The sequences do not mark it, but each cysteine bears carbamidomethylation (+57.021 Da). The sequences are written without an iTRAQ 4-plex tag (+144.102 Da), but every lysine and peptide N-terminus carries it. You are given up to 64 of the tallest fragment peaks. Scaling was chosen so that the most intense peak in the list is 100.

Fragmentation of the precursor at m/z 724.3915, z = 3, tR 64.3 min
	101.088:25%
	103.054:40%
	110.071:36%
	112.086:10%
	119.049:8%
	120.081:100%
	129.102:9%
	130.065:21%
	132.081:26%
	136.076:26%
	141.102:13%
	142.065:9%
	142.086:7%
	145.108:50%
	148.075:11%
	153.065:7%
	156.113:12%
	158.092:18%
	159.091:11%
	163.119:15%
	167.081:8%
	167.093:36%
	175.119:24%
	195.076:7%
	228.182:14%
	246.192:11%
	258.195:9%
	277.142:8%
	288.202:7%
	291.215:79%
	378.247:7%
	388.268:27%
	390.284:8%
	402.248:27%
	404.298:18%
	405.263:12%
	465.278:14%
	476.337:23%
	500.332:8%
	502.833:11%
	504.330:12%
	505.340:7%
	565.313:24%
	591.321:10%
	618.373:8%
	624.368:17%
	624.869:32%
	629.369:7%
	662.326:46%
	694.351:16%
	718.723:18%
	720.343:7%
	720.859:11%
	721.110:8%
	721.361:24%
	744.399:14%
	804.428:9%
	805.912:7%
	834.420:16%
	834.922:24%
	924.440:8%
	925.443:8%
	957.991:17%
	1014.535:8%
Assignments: 175.119 = y1 +R, 288.202 = y2 +L, 402.248 = y3 +N, 565.313 = y4 +Y, 694.351 = y5 +E, 924.440 = y7 +TE, 720.859 = y10 2+ +KED, 805.912 = y12 2+ +GI, 834.420 = y13 2+ +G, 258.195 = b1 +I, 405.263 = b2 +F, 504.330 = b3 +V, 618.373 = b5 +GG, 624.368 = b9 2+, 158.092 = y1-NH3, 476.337 = a3, 718.723 = prec-NH3 3+, 500.332 = int(GGIK), 112.086 = immonium R-NH3, 120.081 = immonium F, 136.076 = immonium Y, 145.108 = intact tag, 834.922 = y13 2+ iso1, 925.443 = y7 iso1
Proposed peptides:
1. IFVGGIKEDTEEYNLR (99%)
Modified residues: only the fixed ones
Molecular formula: C92[13C]6H155N23[15N]2O30
Calculated mass: 2170.1514 Da
Matched intensity: 41%
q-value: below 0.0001
Source protein: Heterogeneous nuclear ribonucleoprotein A3 (HNRNPA3, P51991)
Residues: 128-143
Observed mass: 2170.153 Da
Stretches of unproven order: K7-D9, T10-E11

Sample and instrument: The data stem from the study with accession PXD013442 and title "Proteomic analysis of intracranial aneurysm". Taxonomy: Homo sapiens. The sample: material: brain vessel tissue; groups in itraq mix: control and three intracranial aneurysm subgroups (pooled). Proteins were cut into peptides with trypsin. Recorded with HCD fragmentation (instrument: LTQ Orbitrap).